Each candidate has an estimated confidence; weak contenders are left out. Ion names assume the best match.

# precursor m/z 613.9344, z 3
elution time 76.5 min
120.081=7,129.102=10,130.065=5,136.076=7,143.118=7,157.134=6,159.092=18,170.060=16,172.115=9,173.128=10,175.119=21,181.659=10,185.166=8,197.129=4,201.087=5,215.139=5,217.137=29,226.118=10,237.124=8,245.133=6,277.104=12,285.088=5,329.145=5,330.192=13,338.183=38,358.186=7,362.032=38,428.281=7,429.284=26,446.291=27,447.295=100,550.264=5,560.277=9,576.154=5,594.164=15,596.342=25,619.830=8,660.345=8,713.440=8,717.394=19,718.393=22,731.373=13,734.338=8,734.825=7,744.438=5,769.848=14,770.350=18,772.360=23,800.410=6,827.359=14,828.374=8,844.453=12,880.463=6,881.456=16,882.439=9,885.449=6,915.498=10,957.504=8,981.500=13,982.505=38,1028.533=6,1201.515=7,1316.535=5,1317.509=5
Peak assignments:
mz,ion
120.08,imm(F)
136.08,imm(Y)
159.09,imm(W)
175.12,y1
338.18,y2
550.26,y4
769.85,y13 2+
770.35,y13 2+ isotope
827.36,y14 2+
Best candidate: WDAGC[Carbamidomethyl]RPDFANPDYR
Confidence in the match: 0.90
Mods: carbamidomethylation on C5 | Calculated mass: 1838.7795 Da | Error: +1.0 ppm | Matched intensity: 16% | Bond coverage: 5 of 14 | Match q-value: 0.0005 | Protein: Conserved protein (Rv0925c, I6Y946) | Residues: 231-245 | Precursor neutral mass: 1838.781 Da | Order not shown by the fragments: A3-N11, P12-D13

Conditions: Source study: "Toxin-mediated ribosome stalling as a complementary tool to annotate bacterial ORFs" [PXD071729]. Sample: Mycobacterium tuberculosis H37Rv. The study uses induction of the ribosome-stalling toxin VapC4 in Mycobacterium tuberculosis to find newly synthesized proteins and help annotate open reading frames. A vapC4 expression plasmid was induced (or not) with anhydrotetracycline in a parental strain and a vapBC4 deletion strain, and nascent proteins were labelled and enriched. Cleavage enzyme: trypsin. The peptides were measured on Orbitrap Eclipse.